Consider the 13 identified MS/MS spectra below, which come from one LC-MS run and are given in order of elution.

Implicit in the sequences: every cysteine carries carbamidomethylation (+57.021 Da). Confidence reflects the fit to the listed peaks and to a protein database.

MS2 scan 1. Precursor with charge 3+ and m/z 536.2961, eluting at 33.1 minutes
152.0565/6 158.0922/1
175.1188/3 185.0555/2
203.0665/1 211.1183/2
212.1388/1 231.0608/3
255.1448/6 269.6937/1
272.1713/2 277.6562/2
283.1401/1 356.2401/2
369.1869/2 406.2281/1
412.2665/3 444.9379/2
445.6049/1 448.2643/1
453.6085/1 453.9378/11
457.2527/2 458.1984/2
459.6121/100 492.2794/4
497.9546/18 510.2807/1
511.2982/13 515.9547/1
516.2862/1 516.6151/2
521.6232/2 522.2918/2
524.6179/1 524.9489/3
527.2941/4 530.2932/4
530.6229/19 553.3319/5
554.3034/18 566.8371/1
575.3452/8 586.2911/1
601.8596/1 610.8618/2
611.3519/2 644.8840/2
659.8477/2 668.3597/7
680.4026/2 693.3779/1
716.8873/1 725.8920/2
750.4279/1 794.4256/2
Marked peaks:
175.1188,y1
272.1713,y2
457.2527,y4
554.3034,y5
277.6562,y5²⁺
406.2281,y7²⁺
511.2982,y9²⁺
575.3452,y10²⁺
459.6121,y12³⁺
497.9546,y13³⁺
231.0608,b2
458.1984,b4
586.2911,b5
527.2941,b9²⁺
668.3597,b12²⁺
716.8873,b13²⁺
158.0922,y1-NH3
255.1448,y2-NH3
369.1869,y3-NH3
693.3779,y6-NH3
794.4256,y7-NH3
566.8371,y10-NH3²⁺
644.8840,y11-NH3²⁺
680.4026,y12-NH3²⁺
659.8477,b12-NH3²⁺
203.0665,a2
530.2932,parent-H2O³⁺
530.6229,parent-NH3³⁺
283.1401,int(PAN)
356.2401,int(ARK)
Call: DDARKPLTRPANPR
Probability: 0.99

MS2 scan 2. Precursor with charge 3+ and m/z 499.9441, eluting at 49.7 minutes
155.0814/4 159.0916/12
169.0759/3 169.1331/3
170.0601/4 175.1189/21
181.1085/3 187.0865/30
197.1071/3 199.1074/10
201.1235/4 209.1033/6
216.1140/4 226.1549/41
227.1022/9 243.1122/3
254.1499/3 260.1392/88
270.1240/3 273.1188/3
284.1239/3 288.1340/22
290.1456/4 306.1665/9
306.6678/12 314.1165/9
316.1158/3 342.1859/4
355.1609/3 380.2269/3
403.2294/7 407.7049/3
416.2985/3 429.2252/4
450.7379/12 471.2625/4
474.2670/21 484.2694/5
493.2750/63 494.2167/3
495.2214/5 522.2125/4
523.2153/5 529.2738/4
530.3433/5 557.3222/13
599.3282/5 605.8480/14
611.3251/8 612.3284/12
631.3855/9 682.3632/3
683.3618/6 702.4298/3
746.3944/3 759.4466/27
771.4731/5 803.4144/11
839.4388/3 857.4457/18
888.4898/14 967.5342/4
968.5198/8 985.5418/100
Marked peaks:
416.2985,y3
530.3433,y4
631.3855,y5
702.4298,y6
759.4466,y7
380.2269,y7²⁺
888.4898,y8
985.5418,y9
493.2750,y9²⁺
557.3222,y10²⁺
605.8480,y11²⁺
288.1340,b2
967.5342,y9-H2O
968.5198,y9-NH3
484.2694,y9-H2O²⁺
270.1240,b2-H2O
260.1392,a2
199.1074,int(PE-CO)
226.1549,int(PK)
227.1022,int(PE)
284.1239,int(PEG)
355.1609,int(PEGA)
159.0916,imm(W)
Call: TWPKPEGATNLRK
Probability: 0.99

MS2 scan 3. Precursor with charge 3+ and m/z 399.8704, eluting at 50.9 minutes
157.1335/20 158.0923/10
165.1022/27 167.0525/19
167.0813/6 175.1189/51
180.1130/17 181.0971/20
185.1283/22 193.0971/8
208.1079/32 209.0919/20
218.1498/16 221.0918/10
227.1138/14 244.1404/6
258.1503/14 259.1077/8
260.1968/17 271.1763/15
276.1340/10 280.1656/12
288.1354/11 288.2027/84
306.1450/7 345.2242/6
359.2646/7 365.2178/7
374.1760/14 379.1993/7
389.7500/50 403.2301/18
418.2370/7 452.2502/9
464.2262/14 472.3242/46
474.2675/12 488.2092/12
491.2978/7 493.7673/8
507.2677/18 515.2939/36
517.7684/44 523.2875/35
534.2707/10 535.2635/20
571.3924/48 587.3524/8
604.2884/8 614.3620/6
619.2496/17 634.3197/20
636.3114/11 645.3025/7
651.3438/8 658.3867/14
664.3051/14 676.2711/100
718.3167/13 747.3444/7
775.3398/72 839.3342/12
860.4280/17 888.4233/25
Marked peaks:
260.1968,y2
359.2646,y3
517.7684,y9²⁺
221.0918,b2
839.3342,b7
193.0971,a2
Call: YGMSREDVIK
Probability: 0.90
Likely co-fragmented peptide: SRYGAEMDIR (3+), giving y1 175.1189, b2 244.1404, y2 288.2027, y3 403.2301, b4 464.2262, y4 534.2707, b5 535.2635, b6 664.3051

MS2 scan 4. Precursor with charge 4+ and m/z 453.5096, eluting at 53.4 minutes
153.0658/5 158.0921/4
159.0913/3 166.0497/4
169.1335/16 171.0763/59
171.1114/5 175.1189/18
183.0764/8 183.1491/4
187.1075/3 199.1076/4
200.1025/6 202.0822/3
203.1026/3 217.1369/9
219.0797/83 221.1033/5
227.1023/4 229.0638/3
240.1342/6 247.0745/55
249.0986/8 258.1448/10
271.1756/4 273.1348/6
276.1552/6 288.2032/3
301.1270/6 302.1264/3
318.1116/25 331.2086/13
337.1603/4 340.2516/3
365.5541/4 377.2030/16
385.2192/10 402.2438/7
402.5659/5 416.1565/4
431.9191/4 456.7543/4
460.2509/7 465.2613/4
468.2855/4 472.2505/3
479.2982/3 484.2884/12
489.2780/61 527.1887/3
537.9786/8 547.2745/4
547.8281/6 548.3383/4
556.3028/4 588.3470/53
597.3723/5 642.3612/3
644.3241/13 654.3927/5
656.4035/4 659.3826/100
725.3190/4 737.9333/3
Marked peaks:
276.1552,y2
377.2030,y3
656.4035,y11²⁺
737.9333,y12²⁺
537.9786,y13³⁺
200.1025,b2
337.1603,b3
556.3028,b9²⁺
258.1448,y2-H2O
183.0764,b2-NH3
Call: AQHYDVIRKPIITEK
Probability: 0.90

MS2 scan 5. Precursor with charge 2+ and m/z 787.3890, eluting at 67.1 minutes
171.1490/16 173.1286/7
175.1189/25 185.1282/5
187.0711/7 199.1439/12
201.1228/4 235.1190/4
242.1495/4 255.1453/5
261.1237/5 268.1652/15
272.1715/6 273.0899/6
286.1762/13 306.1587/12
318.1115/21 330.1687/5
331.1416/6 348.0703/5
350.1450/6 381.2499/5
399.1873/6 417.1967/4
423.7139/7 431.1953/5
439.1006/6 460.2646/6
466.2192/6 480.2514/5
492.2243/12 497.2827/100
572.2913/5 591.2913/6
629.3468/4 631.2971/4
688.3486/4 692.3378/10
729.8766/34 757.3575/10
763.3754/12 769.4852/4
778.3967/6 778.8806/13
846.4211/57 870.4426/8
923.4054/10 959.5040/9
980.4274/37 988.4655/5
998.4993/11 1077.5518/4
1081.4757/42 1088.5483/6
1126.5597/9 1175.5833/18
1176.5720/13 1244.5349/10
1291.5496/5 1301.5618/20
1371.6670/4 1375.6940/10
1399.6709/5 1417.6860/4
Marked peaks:
175.1189,y1
460.2646,y3
572.2913,y9²⁺
729.8766,y12²⁺
187.0711,b2
318.1115,b3
431.1953,b4
1399.6709,b12
757.3575,y6-NH3
870.4426,y7-NH3
998.4993,y8-NH3
1126.5597,y9-NH3
1371.6670,a12
778.8806,parent-NH3²⁺
Call: DAMLQQLNAERER
Probability: 0.99
Likely co-fragmented peptide: AAMGYTGCATVGEMR (2+), giving y2 306.1587, b4 331.1416, y4 492.2243, y5 591.2913, y6 692.3378, y7 763.3754, y8 923.4054, y9 980.4274, y10 1081.4757, y11 1244.5349, y12 1301.5618

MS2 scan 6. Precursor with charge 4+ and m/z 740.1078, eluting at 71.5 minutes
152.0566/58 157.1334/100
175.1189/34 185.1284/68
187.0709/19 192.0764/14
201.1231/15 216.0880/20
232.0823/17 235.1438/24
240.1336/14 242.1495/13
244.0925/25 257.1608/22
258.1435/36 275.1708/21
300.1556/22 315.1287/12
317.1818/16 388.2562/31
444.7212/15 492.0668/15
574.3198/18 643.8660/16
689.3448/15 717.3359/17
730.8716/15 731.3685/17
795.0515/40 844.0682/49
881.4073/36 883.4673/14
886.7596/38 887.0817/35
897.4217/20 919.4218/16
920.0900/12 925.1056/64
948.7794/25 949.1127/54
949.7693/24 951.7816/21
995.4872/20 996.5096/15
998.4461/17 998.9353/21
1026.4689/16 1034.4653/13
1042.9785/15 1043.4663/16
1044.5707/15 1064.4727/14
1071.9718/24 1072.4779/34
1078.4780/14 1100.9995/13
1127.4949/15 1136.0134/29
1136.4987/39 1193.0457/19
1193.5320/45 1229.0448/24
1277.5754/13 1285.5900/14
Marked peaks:
275.1708,y2
388.2562,y3
574.3198,y5
689.3448,y6
795.0515,y21³⁺
844.0682,y22³⁺
886.7596,y23³⁺
925.1056,y24³⁺
948.7794,y25³⁺
185.1284,b2
300.1556,b3
1285.5900,b23²⁺
257.1608,y2-H2O
258.1435,y2-NH3
1043.4663,y9-H2O
157.1334,a2
315.1287,int(ADQ)
949.1127,y25³⁺ isotope
Call: LADQFGSRPGAVTNRYYEQDDADLQK
Probability: 0.90

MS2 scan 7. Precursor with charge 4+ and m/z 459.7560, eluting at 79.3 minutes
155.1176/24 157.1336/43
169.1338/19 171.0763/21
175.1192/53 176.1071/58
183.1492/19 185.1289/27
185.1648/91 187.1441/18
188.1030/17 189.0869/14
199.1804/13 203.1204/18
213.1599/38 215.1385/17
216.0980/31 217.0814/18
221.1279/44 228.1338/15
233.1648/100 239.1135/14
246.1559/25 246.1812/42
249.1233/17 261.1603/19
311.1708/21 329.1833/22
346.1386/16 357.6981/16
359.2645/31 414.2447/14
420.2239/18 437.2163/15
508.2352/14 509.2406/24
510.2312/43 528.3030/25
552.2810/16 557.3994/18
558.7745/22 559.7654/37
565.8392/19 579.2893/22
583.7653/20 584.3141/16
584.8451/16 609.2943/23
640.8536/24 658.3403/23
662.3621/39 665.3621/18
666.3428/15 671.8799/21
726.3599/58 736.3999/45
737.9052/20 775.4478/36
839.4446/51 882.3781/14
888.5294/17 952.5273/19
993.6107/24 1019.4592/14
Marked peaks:
246.1812,y2
359.2645,y3
557.3994,y5
993.6107,y9
565.8392,y10²⁺
737.9052,y13²⁺
261.1603,b2
671.8799,y12-NH3²⁺
233.1648,a2
Call: IFTDQTHGIEHVVLVK
Probability: 0.90

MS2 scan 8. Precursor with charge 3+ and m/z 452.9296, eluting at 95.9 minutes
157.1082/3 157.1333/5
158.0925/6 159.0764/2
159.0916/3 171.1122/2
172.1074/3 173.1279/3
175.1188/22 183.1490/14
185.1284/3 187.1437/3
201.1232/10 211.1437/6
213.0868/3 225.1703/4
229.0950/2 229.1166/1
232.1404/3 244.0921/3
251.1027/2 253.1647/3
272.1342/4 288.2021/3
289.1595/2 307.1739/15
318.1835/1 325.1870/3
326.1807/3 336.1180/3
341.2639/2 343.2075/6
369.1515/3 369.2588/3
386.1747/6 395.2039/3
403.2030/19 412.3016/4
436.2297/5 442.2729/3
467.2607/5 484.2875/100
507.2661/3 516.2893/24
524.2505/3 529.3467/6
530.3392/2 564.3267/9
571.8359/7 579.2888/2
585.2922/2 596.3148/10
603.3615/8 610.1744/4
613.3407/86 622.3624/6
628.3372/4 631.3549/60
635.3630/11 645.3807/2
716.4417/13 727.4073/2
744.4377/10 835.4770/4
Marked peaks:
175.1188,y1
289.1595,y2
403.2030,y3
516.2893,y4
613.3407,y5
307.1739,y5²⁺
369.2588,b3
484.2875,b4
631.3549,b5
744.4377,b6
157.1082,y1-H2O
158.0925,y1-NH3
272.1342,y2-NH3
386.1747,y3-NH3
596.3148,y5-NH3
253.1647,b2-NH3
467.2607,b4-NH3
727.4073,b6-NH3
341.2639,a3
603.3615,a5
716.4417,a6
183.1490,int(LP-CO)
211.1437,int(LP)
229.0950,int(NN)
325.1870,int(PLN)
Call: RLVDFLPLNNR
Probability: 0.99

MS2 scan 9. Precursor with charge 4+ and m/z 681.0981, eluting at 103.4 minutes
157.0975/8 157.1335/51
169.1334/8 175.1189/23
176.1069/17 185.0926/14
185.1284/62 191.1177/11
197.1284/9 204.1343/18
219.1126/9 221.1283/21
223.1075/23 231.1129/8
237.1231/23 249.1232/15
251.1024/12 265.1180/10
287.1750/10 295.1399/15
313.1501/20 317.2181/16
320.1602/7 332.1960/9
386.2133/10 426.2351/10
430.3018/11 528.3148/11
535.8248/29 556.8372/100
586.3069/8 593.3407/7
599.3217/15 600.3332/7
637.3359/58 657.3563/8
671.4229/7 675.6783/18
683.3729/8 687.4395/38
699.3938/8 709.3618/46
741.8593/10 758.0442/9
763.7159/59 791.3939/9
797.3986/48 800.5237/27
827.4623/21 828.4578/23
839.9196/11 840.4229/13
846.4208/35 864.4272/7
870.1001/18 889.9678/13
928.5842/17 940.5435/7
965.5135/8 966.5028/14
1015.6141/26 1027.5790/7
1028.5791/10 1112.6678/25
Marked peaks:
175.1189,y1
535.8248,y10²⁺
593.3407,y11²⁺
599.3217,y17³⁺
637.3359,y18³⁺
675.6783,y19³⁺
709.3618,y20³⁺
763.7159,y21³⁺
797.3986,y22³⁺
846.4208,y23³⁺
870.1001,y24³⁺
185.1284,b2
332.1960,b3
586.3069,y5-NH3
699.3938,y6-NH3
889.9678,y17-NH3²⁺
157.1335,a2
191.1177,int(AF-CO)
219.1126,int(AF)
221.1283,int(FT-CO)
231.1129,int(FT-H2O)
237.1231,int(TY-CO)
249.1232,int(FT)
265.1180,int(TY)
320.1602,int(AFT)
Call: IAFTYTDNPNGARDDIAGILSANRR
Probability: 0.90
Likely co-fragmented peptide: YSPSQISAVILGK (2+), giving y2 204.1343, b2 251.1024, y3 317.2181, y4 430.3018, y7 687.4395, y8 800.5237, y9 928.5842, y10 1015.6141, y11 1112.6678

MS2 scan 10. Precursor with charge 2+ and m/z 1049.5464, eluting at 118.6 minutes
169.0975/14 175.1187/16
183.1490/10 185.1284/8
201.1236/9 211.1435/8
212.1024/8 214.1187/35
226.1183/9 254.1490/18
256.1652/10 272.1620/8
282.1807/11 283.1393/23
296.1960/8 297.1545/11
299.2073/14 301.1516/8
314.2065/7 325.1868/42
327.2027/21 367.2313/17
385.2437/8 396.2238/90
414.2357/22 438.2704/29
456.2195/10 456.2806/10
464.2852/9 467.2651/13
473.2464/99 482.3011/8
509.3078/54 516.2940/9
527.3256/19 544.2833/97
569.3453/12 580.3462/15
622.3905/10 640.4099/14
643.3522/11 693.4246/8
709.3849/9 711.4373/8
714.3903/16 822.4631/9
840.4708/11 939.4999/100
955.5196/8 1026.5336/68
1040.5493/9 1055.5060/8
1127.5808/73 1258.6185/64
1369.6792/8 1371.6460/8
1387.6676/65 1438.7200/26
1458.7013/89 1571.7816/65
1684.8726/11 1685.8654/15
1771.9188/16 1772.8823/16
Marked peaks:
473.2464,y4
544.2833,y5
643.3522,y6
714.3903,y7
939.4999,y9
1026.5336,y10
1127.5808,y11
1258.6185,y12
1387.6676,y13
1458.7013,y14
1571.7816,y15
1684.8726,y16
1771.9188,y17
214.1187,b3
327.2027,b4
414.2357,b5
640.4099,b7
711.4373,b8
456.2195,y4-NH3
396.2238,b5-H2O
509.3078,b6-H2O
622.3905,b7-H2O
693.4246,b8-H2O
822.4631,b9-H2O
1438.7200,b15-NH3
299.2073,a4
1040.5493,parent-H2O²⁺
169.0975,int(AP)
185.1284,int(AL)
201.1236,int(LS)
212.1024,int(PN)
226.1183,int(PQ)
254.1490,int(ALS-H2O)
256.1652,int(AAL)
272.1620,int(ALS)
283.1393,int(APN)
296.1960,int(LSI-H2O)
297.1545,int(PQA)
314.2065,int(LSI)
385.2437,int(ALSI)
467.2651,int(PQAVA)
1685.8654,y16 isotope
Call: AAALSILAEMTSPQAVAPNRS
Probability: 0.99

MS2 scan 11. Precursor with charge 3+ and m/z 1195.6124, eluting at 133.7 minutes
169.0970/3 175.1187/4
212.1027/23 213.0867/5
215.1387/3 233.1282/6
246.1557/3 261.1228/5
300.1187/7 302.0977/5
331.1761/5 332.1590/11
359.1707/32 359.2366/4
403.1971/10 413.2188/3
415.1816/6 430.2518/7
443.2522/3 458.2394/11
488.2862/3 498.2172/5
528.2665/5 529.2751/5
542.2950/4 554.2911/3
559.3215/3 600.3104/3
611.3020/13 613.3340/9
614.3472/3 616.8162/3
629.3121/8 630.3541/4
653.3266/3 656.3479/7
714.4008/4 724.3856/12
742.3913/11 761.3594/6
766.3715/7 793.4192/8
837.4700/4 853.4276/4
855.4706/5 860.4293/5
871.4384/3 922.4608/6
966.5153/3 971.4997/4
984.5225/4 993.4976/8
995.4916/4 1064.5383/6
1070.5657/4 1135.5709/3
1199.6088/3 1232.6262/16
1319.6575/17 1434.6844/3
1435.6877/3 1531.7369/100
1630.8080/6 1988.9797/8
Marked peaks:
175.1187,y1
246.1557,y2
359.2366,y3
488.2862,y4
559.3215,y5
630.3541,y6
793.4192,y7
922.4608,y8
993.4976,y9
1064.5383,y10
1135.5709,y11
1232.6262,y12
616.8162,y12²⁺
1319.6575,y13
1434.6844,y14
1531.7369,y15
766.3715,y15²⁺
1630.8080,y16
1988.9797,y19
215.1387,b2
443.2522,b4
629.3121,b6
742.3913,b7
984.5225,b9
542.2950,y5-NH3
613.3340,y6-NH3
611.3020,b6-H2O
724.3856,b7-H2O
837.4700,b8-H2O
966.5153,b9-H2O
714.4008,a7
169.0970,int(AP)
212.1027,int(PN)
213.0867,int(PD)
233.1282,int(PY-CO)
261.1228,int(PY)
300.1187,int(PDS)
302.0977,int(DEG)
332.1590,int(PYA)
359.1707,int(PNF)
403.1971,int(PYAA)
415.1816,int(IDEG)
458.2394,int(PNFV)
1435.6877,y14 isotope
Call: ITIDEGIIEPLPYAAPNFVPDSPAAAEYAAEIAR
Probability: 0.99

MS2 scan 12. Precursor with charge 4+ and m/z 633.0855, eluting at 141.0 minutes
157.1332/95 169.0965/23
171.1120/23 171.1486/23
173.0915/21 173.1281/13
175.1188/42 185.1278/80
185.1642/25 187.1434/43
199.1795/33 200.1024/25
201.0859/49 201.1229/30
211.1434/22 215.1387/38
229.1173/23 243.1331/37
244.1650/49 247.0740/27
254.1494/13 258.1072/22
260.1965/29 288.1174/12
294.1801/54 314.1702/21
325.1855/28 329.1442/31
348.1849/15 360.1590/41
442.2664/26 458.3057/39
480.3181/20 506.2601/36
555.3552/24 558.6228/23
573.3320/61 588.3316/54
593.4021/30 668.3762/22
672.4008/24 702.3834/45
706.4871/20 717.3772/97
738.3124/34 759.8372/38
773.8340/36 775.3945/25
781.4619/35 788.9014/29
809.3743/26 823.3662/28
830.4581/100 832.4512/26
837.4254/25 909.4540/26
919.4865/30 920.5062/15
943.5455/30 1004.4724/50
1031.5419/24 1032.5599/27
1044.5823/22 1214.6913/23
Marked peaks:
294.1801,y2
506.2601,y4
919.4865,y8
247.0740,b2
360.1590,b3
Call: MDLIAQLEAEQIAALGKDIPDFK
Probability: 0.90
Likely co-fragmented peptide: ALAESIVGLTLLEAQELK (3+), giving b2 185.1278, y2 260.1965, y5 588.3316, y6 717.3772, y7 830.4581, y8 943.5455, y11 1214.6913

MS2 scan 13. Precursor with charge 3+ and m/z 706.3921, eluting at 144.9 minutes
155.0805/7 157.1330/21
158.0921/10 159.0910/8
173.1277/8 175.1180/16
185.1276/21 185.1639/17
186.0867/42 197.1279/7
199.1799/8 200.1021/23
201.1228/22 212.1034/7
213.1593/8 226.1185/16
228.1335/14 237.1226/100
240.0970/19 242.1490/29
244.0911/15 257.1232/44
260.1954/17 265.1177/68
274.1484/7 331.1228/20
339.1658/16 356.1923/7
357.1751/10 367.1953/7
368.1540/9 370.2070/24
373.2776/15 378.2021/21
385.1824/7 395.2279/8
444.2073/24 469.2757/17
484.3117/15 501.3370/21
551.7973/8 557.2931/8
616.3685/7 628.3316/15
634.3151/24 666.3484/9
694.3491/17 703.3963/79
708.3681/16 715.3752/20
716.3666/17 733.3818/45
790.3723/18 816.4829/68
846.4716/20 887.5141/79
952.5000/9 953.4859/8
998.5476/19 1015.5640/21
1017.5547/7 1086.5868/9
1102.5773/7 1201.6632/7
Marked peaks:
260.1954,y2
373.2776,y3
501.3370,y4
616.3685,y5
703.3963,y6
816.4829,y7
887.5141,y8
1015.5640,y9
265.1177,b2
378.2021,b3
634.3151,b5
733.3818,b6
846.4716,b7
1102.5773,b10
484.3117,y4-NH3
998.5476,y9-NH3
715.3752,b6-H2O
716.3666,b6-NH3
237.1226,a2
157.1330,int(IA-CO)
158.0921,int(AN-CO)
173.1277,int(LS-CO)
185.1276,int(IA)
185.1639,int(VI-CO)
186.0867,int(AN)
200.1021,int(AQ)
201.1228,int(LS)
213.1593,int(VI)
228.1335,int(QV)
242.1490,int(IQ)
244.0911,int(DQ)
257.1232,int(QQ)
331.1228,int(SDQ)
356.1923,int(QQV)
357.1751,int(DQL)
370.2070,int(IQQ)
385.1824,int(ANAQ)
444.2073,int(LSDQ)
469.2757,int(IQQV)
Call: TYIQQVIANAQALSDQLIK
Probability: 0.99

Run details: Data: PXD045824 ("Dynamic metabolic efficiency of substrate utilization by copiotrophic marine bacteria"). The study's record names Alteromonas macleodii and Ruegeria pomeroyi DSS-3. Conditions of this sample: strain: DSS-3; material: cells; medium: glucose + acetate. Digest: trypsin. Note that the instrument was Orbitrap Fusion.